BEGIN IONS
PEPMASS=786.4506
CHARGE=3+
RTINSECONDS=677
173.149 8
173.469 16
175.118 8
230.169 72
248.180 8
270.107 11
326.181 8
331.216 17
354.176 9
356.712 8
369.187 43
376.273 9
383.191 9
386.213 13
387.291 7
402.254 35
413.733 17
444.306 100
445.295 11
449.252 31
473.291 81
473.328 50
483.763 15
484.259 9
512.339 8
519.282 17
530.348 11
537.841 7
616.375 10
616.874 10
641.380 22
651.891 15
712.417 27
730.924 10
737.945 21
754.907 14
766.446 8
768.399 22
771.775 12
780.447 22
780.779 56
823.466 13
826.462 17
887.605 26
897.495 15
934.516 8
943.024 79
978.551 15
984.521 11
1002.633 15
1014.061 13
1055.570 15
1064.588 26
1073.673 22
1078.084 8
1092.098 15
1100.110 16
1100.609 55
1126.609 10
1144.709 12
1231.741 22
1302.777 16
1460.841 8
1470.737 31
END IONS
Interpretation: unknown
Neutral mass: 2356.330 Da

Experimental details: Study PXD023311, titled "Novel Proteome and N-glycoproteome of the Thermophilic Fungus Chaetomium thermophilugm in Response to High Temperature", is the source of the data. Material from Thermochaetoides thermophila was analysed. Experimental condition: strain: CGMCC 3.17990; material: mycelium; medium: CCM medium; time: 3 days growth; temperature: 30, 50 and 55 °C mixed in one TMT set; fraction: 7. Digestion enzyme: trypsin. Mass spectrometer Q Exactive Plus, fragmentation HCD.